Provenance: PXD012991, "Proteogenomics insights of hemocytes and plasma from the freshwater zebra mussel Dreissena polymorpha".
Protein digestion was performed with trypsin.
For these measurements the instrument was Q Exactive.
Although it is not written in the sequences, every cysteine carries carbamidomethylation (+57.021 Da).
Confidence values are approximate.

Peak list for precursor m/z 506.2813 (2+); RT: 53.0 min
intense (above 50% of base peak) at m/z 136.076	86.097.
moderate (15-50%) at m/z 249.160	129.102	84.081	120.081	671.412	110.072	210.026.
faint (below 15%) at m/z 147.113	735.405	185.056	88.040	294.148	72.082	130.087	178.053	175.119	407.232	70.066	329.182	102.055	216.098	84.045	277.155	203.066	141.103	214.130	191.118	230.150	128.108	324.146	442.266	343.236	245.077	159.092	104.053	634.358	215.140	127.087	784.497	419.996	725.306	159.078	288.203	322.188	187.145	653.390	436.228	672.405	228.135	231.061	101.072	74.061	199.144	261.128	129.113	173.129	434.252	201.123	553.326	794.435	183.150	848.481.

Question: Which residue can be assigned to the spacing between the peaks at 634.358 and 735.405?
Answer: They sit 101.047 apart, and that matches threonine (T) (residue mass 101.048).

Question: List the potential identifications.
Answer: YLTNILM[Oxidation]K
Probability: 0.99

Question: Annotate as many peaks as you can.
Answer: 74.061 -> imm(T); 84.081 -> imm(K-NH3); 86.097 -> imm(L/I); 104.053 -> imm(M); 129.102 -> y1-H2O; 130.087 -> y1-NH3; 136.076 -> imm(Y); 147.113 -> y1; 187.145 -> int. LT-CO; 215.140 -> int. LT; 216.098 -> int. TN; 228.135 -> int. NI; 230.150 -> y2-CH4SO; 249.160 -> a2; 261.128 -> int. LM[Oxidation]; 277.155 -> b2; 294.148 -> y2; 329.182 -> int. LTN; 343.236 -> y3-CH4SO; 407.232 -> y3; 442.266 -> int. LTNI; 634.358 -> y5; 671.412 -> y6-CH4SO; 735.405 -> y6; 784.497 -> y7-CH4SO

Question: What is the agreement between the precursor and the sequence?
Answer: That is an error of +1.0 ppm, since the calculated m/z is 506.2808.

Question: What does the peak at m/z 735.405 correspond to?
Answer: That's y6 at m/z 735.405, in other words the last 6 residues (TNILMK), charge 1+.

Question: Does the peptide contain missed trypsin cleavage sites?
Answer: Missed sites: 0.